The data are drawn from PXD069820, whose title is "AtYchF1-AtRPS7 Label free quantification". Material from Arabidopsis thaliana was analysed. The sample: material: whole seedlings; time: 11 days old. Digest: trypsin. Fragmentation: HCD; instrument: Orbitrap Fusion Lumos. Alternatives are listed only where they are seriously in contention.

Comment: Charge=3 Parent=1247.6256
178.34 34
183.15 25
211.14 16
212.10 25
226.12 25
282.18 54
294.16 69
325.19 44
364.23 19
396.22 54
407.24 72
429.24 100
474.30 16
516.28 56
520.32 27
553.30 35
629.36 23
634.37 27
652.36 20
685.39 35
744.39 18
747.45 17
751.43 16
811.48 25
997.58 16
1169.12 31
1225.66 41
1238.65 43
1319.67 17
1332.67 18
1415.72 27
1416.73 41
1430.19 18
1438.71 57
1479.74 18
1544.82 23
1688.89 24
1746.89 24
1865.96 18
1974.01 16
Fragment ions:
y5: 474.30
y8 +HSL: 811.48
y10 +SV: 997.58
y25++: 1332.67
y27++ +PD: 1438.71
b2 +(+43.01)-AP: 212.10
b3 +I: 325.19
b4 +A: 396.22
y27-NH3++: 1430.19
internal PIA: 282.18
internal PIAVGD: 553.30
Leading candidate: (+43.01)-APIAVGDVVPDGTISFFDENDQLQTASVHSLAAGKK (very low, 35%)
Observed mass: 3739.855 Da